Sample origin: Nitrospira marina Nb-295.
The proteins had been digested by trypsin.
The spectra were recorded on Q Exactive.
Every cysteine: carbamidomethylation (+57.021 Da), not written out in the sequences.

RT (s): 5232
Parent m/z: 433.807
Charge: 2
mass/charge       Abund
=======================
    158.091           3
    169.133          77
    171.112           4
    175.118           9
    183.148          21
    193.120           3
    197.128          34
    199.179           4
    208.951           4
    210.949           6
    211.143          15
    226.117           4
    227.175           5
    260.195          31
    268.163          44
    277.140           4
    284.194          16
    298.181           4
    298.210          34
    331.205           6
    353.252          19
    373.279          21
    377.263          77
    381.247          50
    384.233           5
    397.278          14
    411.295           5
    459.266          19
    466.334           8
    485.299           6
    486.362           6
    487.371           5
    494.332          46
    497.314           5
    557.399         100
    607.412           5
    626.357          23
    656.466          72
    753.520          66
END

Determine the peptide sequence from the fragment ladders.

The precursor at m/z 433.807 with charge 2+ has a neutral mass of 865.599 Da.

From a start of water plus a proton (19.018), the y ions read from the C-terminal end:
y2 260.195: +241.177 = maybe K + L/I; order not shown
y3 373.279: +113.084 = L/I
y4 486.362: +113.083 = L/I
y5 557.399: +71.037 = A
y6 656.466: +99.067 = V
y7 753.520: +97.054 = P
Beyond the last y ion, up to the whole peptide (MH+): 113.09 = L/I

For the b series, read from the N-terminus and start from a proton (1.007):
b2 211.143: +210.136 = maybe L/I + P; order not shown
b4 381.247: +170.104 = maybe A + V, or G + L/I; order not shown
b5 494.332: +113.085 = L/I
b6 607.412: +113.080 = L/I
Subtract the last b ion from the whole peptide (MH+, less water): 241.18 = maybe K + L/I; order not shown

Reading, N- to C-terminus: LPVALL[241.177 Da] (unresolved stretches are given as masses). Leu and Ile weigh the same, so both are written L.

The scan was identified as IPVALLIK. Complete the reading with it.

IK weighs 241.179, for the gap of 241.177.
The peptide's calculated mass is 865.600 Da.

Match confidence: 99%
Assigned peaks:
- internal PV-CO, 169.133
- internal VA, 171.112
- a2+, 183.148
- internal PV, 197.128
- internal LL-CO, 199.179
- b2+, 211.143
- internal LL, 227.175
- y2+, 260.195
- internal PVA, 268.163
- internal VAL, 284.194
- internal ALL, 298.210
- a4+, 353.252
- y3+, 373.279
- y7++, 377.263
- b4+, 381.247
- internal VALL, 397.278
- internal ALLI, 411.295
- a5+, 466.334
- y4+, 486.362
- b5+, 494.332
- y5+, 557.399
- b6+, 607.412
- y6+, 656.466
- y7+, 753.520